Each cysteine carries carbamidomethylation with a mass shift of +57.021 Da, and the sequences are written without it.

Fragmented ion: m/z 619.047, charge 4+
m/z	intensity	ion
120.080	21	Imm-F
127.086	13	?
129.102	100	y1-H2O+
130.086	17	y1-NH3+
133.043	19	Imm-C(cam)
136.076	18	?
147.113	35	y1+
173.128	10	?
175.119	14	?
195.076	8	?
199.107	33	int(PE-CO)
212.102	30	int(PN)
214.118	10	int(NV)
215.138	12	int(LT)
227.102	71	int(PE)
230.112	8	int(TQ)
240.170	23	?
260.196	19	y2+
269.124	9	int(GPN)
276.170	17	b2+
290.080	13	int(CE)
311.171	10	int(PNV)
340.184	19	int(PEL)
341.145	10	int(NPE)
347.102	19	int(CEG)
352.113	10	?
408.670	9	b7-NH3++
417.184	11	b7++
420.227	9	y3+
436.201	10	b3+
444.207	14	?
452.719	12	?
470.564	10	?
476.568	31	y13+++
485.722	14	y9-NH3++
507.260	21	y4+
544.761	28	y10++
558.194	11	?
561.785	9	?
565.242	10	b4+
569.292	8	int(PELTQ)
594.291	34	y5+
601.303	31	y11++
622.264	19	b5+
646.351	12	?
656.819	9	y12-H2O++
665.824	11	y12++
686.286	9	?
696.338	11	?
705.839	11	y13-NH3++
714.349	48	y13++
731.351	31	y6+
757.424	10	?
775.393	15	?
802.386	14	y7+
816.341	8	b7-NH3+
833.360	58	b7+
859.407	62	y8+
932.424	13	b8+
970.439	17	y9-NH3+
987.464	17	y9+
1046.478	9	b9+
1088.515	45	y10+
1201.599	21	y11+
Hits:
1. FKCEGPNVNPELTQGAHSSCLK (99%)
Modifications: only the fixed ones | Formula: C104H165N31O35S2 | Theoretical neutral mass: 2472.1526 Da | Matched intensity: 84% | Bond coverage: 19 of 21 | Observed mass: 2472.159 Da | Order not shown by the fragments: F1-K2, P6-N7

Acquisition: Species: Homo sapiens. Cleaved with trypsin. Fragmentation type: HCD.